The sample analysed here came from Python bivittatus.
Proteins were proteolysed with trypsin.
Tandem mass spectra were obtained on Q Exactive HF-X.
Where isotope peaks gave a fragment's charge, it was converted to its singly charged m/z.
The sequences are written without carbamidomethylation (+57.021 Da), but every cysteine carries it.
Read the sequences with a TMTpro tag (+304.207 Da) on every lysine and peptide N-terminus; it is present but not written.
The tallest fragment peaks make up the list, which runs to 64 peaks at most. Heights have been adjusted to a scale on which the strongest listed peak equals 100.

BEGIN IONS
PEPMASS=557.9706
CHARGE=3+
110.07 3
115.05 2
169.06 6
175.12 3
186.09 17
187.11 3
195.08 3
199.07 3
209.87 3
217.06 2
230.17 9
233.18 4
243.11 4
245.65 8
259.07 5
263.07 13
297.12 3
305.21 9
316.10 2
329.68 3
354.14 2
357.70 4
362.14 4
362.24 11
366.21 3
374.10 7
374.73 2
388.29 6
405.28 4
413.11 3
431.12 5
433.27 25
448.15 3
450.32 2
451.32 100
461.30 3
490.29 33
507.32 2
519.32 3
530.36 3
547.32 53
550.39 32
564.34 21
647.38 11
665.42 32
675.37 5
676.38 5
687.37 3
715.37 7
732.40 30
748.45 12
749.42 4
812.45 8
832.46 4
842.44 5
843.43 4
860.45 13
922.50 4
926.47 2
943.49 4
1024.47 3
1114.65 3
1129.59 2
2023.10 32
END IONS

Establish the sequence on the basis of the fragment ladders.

The neutral mass of the precursor (m/z 557.9706, 3+) is 1670.890 Da.

Reading the y ions from the C-terminus, with water plus a proton (19.018) as the start:
y1 451.32: +432.30 = K(+304.21)
y2 550.39: +99.07 = V
y3 665.42: +115.03 = D
y4 812.45: +147.03 = M(+15.99)
Spacing between the final y ion and MH+: 859.45 = a gap (residues unknown)

b ladder, starting at 1.007 for a proton, read from the N-terminus:
b1 362.24: +361.23 = G with the terminal +304.21
b2 433.27: +71.03 = A
b3 490.29: +57.02 = G
b4 547.32: +57.03 = G
b5 675.37: +128.05 = Q
b6 732.40: +57.03 = G
b7 860.45: +128.05 = Q

Match: GAGGQGQM(+15.99)DVK, calculated mass 1670.891 Da.

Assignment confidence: 0.99
Ions assigned: 115.05 (int(GG)); 186.09 (int(GQ)); 243.11 (int(GGQ)); 263.07 (int(M(+15.99)D)); 305.21 (tag ion); 362.14 (int(M(+15.99)DV)); 362.24 (b1+); 405.28 (a2+); 433.27 (b2+); 448.15 (int(GQM(+15.99)D)); 451.32 (y1+); 490.29 (b3+); 519.32 (a4+); 547.32 (b4+); 550.39 (y2+); 647.38 (a5+); 665.42 (y3+); 675.37 (b5+); 715.37 (b6-NH3+); 732.40 (b6+); 748.45 (y4-CH4SO+); 812.45 (y4+); 832.46 (a7+); 842.44 (b7-H2O+); 843.43 (b7-NH3+); 860.45 (b7+); 922.50 (y5-H2O+); 943.49 (b8-CH4SO+)